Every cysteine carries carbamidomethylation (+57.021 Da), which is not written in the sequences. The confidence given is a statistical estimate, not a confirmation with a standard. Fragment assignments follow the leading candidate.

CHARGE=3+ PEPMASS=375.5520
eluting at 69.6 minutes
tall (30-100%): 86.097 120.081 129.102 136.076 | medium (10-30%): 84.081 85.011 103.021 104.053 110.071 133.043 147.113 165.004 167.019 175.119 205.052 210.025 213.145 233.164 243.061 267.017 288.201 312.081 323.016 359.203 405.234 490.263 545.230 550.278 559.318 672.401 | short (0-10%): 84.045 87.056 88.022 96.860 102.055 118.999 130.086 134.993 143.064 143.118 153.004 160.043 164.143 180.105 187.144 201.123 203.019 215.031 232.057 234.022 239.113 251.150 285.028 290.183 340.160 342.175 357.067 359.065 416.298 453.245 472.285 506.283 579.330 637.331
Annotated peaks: 175.119: y1 +R | 359.203: y3 +PS | 180.105: y3++ | 472.285: y4 +I | 559.318: y5 +S | 672.401: y6 +L | 405.234: y7++ +H | 506.283: y9++ +TT | 453.245: b4 | 342.175: y3-NH3 | 187.144: a2 | 340.160: TTH internal | 86.097: Imm-L/I | 110.071: Imm-H
Match: LTTHLSIPSR
Posterior probability: 99%
Competing matches: none
Monoisotopic mass: 1123.6350 Da | Mass error: -0.7 ppm | Explained intensity: 34% | Backbone bonds with an ion: 7 of 9 | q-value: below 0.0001 | Source protein: Ribonuclease G (cafA, Q9HVU4) | Protein positions: 110-119 | Measured neutral mass: 1123.634 Da

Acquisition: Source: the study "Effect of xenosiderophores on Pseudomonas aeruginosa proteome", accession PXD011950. The sample was obtained from Pseudomonas aeruginosa PAO1. The proteins were cleaved with trypsin. Instrument = Q Exactive.